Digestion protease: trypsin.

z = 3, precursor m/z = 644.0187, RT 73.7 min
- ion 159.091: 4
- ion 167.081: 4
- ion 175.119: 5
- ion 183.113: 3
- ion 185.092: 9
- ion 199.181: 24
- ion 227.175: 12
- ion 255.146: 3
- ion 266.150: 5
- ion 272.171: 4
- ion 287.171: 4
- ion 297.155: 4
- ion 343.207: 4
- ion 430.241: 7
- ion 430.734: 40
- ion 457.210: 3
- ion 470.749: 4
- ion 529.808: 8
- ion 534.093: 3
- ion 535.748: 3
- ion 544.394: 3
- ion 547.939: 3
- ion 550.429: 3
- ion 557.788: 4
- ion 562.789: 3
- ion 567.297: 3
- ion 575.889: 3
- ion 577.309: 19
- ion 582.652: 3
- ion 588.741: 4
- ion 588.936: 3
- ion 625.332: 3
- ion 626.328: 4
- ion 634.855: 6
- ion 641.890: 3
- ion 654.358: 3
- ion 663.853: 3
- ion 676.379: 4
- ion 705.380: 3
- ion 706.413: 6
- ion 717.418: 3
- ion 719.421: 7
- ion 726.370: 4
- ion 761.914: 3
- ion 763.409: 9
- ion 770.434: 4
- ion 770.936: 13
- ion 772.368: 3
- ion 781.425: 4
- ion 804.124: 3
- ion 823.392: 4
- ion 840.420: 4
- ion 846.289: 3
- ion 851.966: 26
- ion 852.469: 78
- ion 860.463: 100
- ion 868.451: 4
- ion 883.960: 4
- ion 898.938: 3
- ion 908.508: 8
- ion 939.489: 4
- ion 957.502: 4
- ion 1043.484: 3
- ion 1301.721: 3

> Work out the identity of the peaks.
y1 = 175.119, y2 = 272.171, y3 = 343.207, y4 = 430.241, y5 = 577.309, y6 = 676.379, y7 = 763.409, y8 = 860.463, y8(2+) = 430.734, y13 = 1301.721, b11 = 957.502, y2-NH3 = 255.146, b4-H2O = 297.155, b9-H2O = 781.425, b10-H2O = 868.451, b11-H2O = 939.489, internal-PS-H2O = 167.081, internal-PS = 185.092

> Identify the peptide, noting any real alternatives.
GASVNSLAVSAIPSVFSAPR
Reliability: confident

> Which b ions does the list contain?
b11.